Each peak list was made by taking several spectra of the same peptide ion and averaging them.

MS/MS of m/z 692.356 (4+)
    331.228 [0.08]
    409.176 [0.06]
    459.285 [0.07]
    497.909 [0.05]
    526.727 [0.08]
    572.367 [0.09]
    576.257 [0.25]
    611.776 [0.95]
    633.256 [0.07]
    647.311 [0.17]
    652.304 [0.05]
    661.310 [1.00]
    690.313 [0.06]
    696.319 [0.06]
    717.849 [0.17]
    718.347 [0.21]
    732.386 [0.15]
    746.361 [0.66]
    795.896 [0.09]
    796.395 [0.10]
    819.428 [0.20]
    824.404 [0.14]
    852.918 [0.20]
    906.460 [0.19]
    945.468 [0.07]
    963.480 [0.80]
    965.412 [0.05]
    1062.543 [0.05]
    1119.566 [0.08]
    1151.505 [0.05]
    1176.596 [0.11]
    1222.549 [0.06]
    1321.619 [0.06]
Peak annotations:
y3 +IAK 331.228
y4 +Q 459.285
y5 +L 572.367
y6 +C[+57.0215] 732.386
y7 +S 819.428
y8 +S 906.460
y9 +G 963.480
y10 +V 1062.543
y11 +G 1119.566
y12 +G 1176.596
b4 409.176
b6 +MR 696.319
b9 +PGD 965.412
b10++ +S 526.727
b11 +V 1151.505
b11++ 576.257
b12 +A 1222.549
b12++ 611.776
b13 +V 1321.619
b13++ 661.310
b14++ +I 717.849
b15++ +G 746.361
b15+++ 497.909
b16++ +V 795.896
b17++ +G 824.404
b18++ +G 852.918
y9-H2O 945.468
b13-H2O++ 652.304
b14++ iso1 718.347
b16++ iso1 796.395
Possible identities:
1) HAAEMRPGDSVAVIGVGGVGSSC[+57.0215]LQIAK: 99%
Mods: carbamidomethylation on C23
Theoretical neutral mass: 2765.3953 Da
Explained intensity: 95%
Bonds covered: 19 of 27
Order taken from the database: H1-E4, M5-R6, P7-D9, I26-K28

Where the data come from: Organism of origin: Zea mays. Fragmented by CID.